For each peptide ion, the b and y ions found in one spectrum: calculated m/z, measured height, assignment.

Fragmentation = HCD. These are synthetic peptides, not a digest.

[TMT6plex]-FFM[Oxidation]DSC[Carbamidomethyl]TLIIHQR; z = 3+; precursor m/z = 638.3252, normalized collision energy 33
mz=175.12 int=18 (y1)
mz=220.62 int=19 (y3++)
mz=277.16 int=12 (y4++)
mz=303.18 int=24 (y2)
mz=333.71 int=14 (y5++)
mz=377.24 int=7 (b1)
mz=390.25 int=11 (y6++)
mz=440.24 int=62 (y3)
mz=440.77 int=8 (y7++)
mz=520.79 int=4 (y8++)
mz=524.31 int=30 (b2)
mz=553.32 int=100 (y4)
mz=564.30 int=8 (y9++)
mz=621.82 int=2 (y10++)
mz=666.40 int=97 (y5)
mz=671.34 int=18 (b3)
mz=779.49 int=47 (y6)
mz=786.37 int=26 (b4)
mz=873.40 int=27 (b5)
mz=880.54 int=32 (y7)
mz=1033.43 int=8 (b6)
mz=1040.57 int=11 (y8)
mz=1127.60 int=3 (y9)
mz=1134.48 int=14 (b7)
mz=1247.56 int=8 (b8)
mz=1360.65 int=2 (b9)

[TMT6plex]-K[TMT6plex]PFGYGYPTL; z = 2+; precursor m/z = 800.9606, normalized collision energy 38
mz=132.10 int=1 (y1)
mz=233.15 int=29 (y2)
mz=330.20 int=54 (y3)
mz=493.27 int=3 (y4)
mz=526.32 int=26 (b5++)
mz=554.83 int=100 (b6++)
mz=587.43 int=71 (b1)
mz=636.36 int=56 (b7++)
mz=684.48 int=1 (b2)
mz=684.89 int=3 (b8++)
mz=735.41 int=5 (b9++)
mz=831.55 int=3 (b3)
mz=888.57 int=6 (b4)
mz=1014.49 int=2 (y9)
mz=1051.63 int=7 (b5)
mz=1108.66 int=22 (b6)
mz=1271.72 int=12 (b7)

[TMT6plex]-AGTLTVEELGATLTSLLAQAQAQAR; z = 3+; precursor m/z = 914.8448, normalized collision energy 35
mz=175.12 int=21 (y1)
mz=246.16 int=13 (y2)
mz=301.21 int=3 (b1)
mz=374.21 int=12 (y3)
mz=445.25 int=26 (y4)
mz=459.28 int=5 (b3)
mz=573.31 int=27 (y5)
mz=644.35 int=39 (y6)
mz=673.41 int=37 (b5)
mz=772.48 int=44 (b6)
mz=843.44 int=100 (y8)
mz=901.52 int=44 (b7)
mz=956.53 int=80 (y9)
mz=1030.56 int=97 (b8)
mz=1069.61 int=26 (y10)
mz=1143.65 int=36 (b9)
mz=1156.64 int=40 (y11)
mz=1200.67 int=28 (b10)
mz=1257.69 int=57 (y12)
mz=1271.70 int=28 (b11)
mz=1370.78 int=16 (y13)
mz=1372.75 int=14 (b12)
mz=1471.82 int=15 (y14)
mz=1586.88 int=3 (b14)
mz=1599.88 int=8 (y16)

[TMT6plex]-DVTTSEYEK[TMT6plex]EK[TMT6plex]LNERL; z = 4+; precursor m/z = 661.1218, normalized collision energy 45
mz=132.10 int=2 (y1)
mz=288.20 int=21 (y2)
mz=345.20 int=100 (b1)
mz=417.25 int=4 (y3)
mz=444.27 int=43 (b2)
mz=531.29 int=12 (y4)
mz=545.31 int=29 (b3)
mz=644.37 int=8 (y5)
mz=646.36 int=17 (b4)
mz=733.39 int=15 (b5)
mz=742.41 int=2 (b13+++)
mz=744.47 int=3 (y8++)
mz=756.40 int=4 (b9++)
mz=785.43 int=5 (b14+++)
mz=820.92 int=4 (b10++)
mz=862.44 int=17 (b6)
mz=1001.63 int=3 (y6)
mz=1025.50 int=4 (b7)
mz=1154.54 int=7 (b8)

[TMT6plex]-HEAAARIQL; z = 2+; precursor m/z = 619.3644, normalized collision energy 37
mz=132.10 int=6 (y1)
mz=260.16 int=24 (y2)
mz=319.68 int=35 (b4++)
mz=355.20 int=18 (b5++)
mz=367.23 int=93 (b1)
mz=373.24 int=5 (y3)
mz=433.25 int=100 (b6++)
mz=489.79 int=19 (b7++)
mz=496.27 int=73 (b2)
mz=529.35 int=7 (y4)
mz=553.82 int=37 (b8++)
mz=567.31 int=45 (b3)
mz=600.38 int=13 (y5)
mz=638.35 int=44 (b4)
mz=671.42 int=21 (y6)
mz=709.38 int=32 (b5)
mz=742.46 int=83 (y7)
mz=865.48 int=2 (b6)
mz=871.50 int=82 (y8)

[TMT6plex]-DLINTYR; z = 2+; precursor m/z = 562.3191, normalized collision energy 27
mz=175.12 int=100 (y1)
mz=338.18 int=9 (y2)
mz=345.20 int=61 (b1)
mz=439.23 int=8 (y3)
mz=458.28 int=18 (b2)
mz=571.37 int=44 (b3)
mz=666.36 int=14 (y5)
mz=685.41 int=32 (b4)
mz=779.44 int=42 (y6)
mz=786.46 int=50 (b5)
mz=949.52 int=29 (b6)

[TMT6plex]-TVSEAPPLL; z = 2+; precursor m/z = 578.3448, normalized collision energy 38
mz=132.10 int=3 (y1)
mz=245.19 int=4 (y2)
mz=331.22 int=5 (b1)
mz=342.24 int=12 (y3)
mz=430.29 int=9 (b2)
mz=439.29 int=37 (y4)
mz=517.32 int=8 (b3)
mz=646.36 int=69 (b4)
mz=717.40 int=100 (b5)
mz=814.45 int=3 (b6)
mz=1024.59 int=1 (b8)

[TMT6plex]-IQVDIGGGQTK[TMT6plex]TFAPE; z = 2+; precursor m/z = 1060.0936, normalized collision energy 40
mz=245.11 int=36 (y2)
mz=316.15 int=3 (y3)
mz=343.25 int=100 (b1)
mz=471.31 int=89 (b2)
mz=570.38 int=18 (b3)
mz=685.41 int=86 (b4)
mz=778.46 int=13 (b11++)
mz=798.49 int=12 (b5)
mz=828.99 int=9 (b12++)
mz=855.51 int=6 (b6)
mz=902.52 int=5 (b13++)
mz=912.54 int=4 (b7)
mz=921.52 int=4 (y6)
mz=938.04 int=2 (b14++)
mz=969.56 int=5 (b8)
mz=986.57 int=5 (b15++)
mz=1022.57 int=2 (y7)
mz=1097.62 int=5 (b9)
mz=1198.66 int=2 (b10)
mz=1207.65 int=1 (y9)

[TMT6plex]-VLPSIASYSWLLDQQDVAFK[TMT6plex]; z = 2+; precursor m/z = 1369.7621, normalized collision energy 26
mz=329.24 int=39 (b1)
mz=376.28 int=44 (y1)
mz=442.32 int=100 (b2)
mz=523.34 int=28 (y2)
mz=594.38 int=39 (y3)
mz=693.45 int=50 (y4)
mz=739.49 int=28 (b5)
mz=810.53 int=22 (b6)
mz=936.54 int=11 (y6)
mz=1060.62 int=17 (b8)
mz=1064.59 int=56 (y7)
mz=1147.66 int=17 (b9)
mz=1149.10 int=17 (y18++)
mz=1179.62 int=22 (y8)
mz=1205.65 int=17 (y19++)
mz=1292.70 int=22 (y9)
mz=1333.74 int=11 (b10)
mz=1405.79 int=11 (y10)
mz=1446.82 int=17 (b11)
mz=1559.90 int=11 (b12)
mz=1674.93 int=11 (b13)
mz=1678.90 int=11 (y12)

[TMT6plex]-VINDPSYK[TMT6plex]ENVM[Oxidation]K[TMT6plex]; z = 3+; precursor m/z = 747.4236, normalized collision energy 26
mz=329.24 int=7 (b1)
mz=376.28 int=2 (y1)
mz=442.32 int=4 (b2)
mz=523.31 int=2 (y2)
mz=556.37 int=2 (b3)
mz=611.87 int=2 (y6++)
mz=671.39 int=76 (b4)
mz=688.40 int=4 (b8++)
mz=693.40 int=1 (y7++)
mz=736.42 int=2 (y4)
mz=752.92 int=8 (b9++)
mz=785.44 int=100 (y9++)
mz=809.95 int=3 (b10++)
mz=842.95 int=1 (y10++)
mz=859.48 int=4 (b11++)
mz=865.47 int=2 (y5)
mz=899.97 int=4 (y11++)
mz=933.00 int=2 (b12++)
mz=956.52 int=8 (y12++)

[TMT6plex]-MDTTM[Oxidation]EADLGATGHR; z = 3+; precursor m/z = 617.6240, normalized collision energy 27
mz=175.12 int=9 (y1)
mz=299.66 int=9 (y6++)
mz=312.18 int=3 (y2)
mz=356.20 int=15 (y7++)
mz=369.20 int=10 (y3)
mz=413.71 int=9 (y8++)
mz=449.23 int=5 (y9++)
mz=470.25 int=17 (y4)
mz=476.24 int=3 (b2)
mz=541.28 int=18 (y5)
mz=577.29 int=9 (b3)
mz=587.27 int=10 (y11++)
mz=598.31 int=100 (y6)
mz=678.33 int=27 (b4)
mz=711.39 int=24 (y7)
mz=825.37 int=22 (b5)
mz=826.42 int=45 (y8)
mz=897.45 int=15 (y9)
mz=954.41 int=10 (b6)
mz=1025.45 int=5 (b7)
mz=1026.50 int=6 (y10)
mz=1140.48 int=19 (b8)
mz=1253.56 int=3 (b9)

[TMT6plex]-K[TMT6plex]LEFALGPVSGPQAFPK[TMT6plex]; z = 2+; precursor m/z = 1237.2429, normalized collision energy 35
mz=376.28 int=23 (y1)
mz=473.33 int=100 (y2)
mz=587.43 int=15 (b1)
mz=620.40 int=18 (y3)
mz=691.43 int=12 (y4)
mz=700.51 int=6 (b2)
mz=707.45 int=7 (b9++)
mz=750.96 int=7 (b10++)
mz=779.47 int=4 (b11++)
mz=829.55 int=15 (b3)
mz=892.03 int=10 (b13++)
mz=916.55 int=10 (y6)
mz=927.55 int=9 (b14++)
mz=973.57 int=12 (y7)
mz=976.62 int=19 (b4)
mz=1001.08 int=5 (b15++)
mz=1047.66 int=32 (b5)
mz=1060.60 int=9 (y8)
mz=1160.74 int=32 (b6)
mz=1217.77 int=22 (b7)
mz=1256.72 int=9 (y10)
mz=1313.74 int=13 (y11)
mz=1413.89 int=13 (b9)
mz=1426.83 int=5 (y12)
mz=1500.92 int=6 (b10)
mz=1557.94 int=7 (b11)